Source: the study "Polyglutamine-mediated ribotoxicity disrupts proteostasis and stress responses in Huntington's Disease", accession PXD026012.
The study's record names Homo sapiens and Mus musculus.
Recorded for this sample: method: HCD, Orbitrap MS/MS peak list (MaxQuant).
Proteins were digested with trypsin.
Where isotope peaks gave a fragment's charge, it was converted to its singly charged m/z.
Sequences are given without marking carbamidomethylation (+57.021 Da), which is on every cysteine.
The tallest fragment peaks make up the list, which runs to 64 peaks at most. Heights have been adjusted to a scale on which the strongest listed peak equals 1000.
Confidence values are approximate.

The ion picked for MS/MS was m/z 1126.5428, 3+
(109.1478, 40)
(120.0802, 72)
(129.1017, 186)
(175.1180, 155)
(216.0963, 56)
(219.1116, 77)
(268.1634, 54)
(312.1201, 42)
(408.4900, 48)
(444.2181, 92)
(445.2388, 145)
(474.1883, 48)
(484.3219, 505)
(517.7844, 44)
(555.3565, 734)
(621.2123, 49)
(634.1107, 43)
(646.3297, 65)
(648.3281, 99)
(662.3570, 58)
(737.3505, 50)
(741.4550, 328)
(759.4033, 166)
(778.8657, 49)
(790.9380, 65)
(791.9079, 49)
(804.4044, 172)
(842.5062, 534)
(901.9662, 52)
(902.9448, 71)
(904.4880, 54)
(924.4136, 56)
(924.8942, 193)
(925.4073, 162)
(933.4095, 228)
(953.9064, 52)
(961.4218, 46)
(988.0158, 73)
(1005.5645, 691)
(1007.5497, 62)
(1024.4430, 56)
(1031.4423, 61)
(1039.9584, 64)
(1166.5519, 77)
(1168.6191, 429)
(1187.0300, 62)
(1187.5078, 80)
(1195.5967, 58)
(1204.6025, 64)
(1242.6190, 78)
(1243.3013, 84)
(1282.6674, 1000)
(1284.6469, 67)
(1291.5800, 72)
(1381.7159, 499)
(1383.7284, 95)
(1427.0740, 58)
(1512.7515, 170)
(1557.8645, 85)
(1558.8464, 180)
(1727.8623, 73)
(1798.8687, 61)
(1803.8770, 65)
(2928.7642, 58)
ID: GKNQAFIEM[+15.9949]NTEEAANTMVNYYTSVAPVLR (strong, 90%)
PTMs: oxidation on M9
Molecular formula: C146H229N39O49S2
Theoretical neutral mass: 3376.6068 Da
Explained intensity: 67%
Bonds covered: 14 of 29
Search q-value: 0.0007
Source protein: Polypyrimidine tract-binding protein 1 (Ptbp1, P17225)
Precursor neutral mass: 3376.607 Da
Labelled peaks: y1 at 175.12 | y4 at 484.32 | y5 at 555.36 | y7 at 741.46 | y8 at 842.51 | y9 at 1005.56 | y10 at 1168.62 | y11 at 1282.67 | y12 at 1381.72 | y13 at 1512.75 | y15 at 1727.86 | y16 at 1798.87 | b6 at 646.33 | b7 at 759.40 | b17++ at 933.41 | b21++ at 1187.03 | b17-H2O++ at 924.41 | b17-NH3++ at 924.89 | b19-NH3++ at 1039.96 | internal NT at 216.10 | internal AF at 219.11 | internal VAP at 268.16 | F immonium at 120.08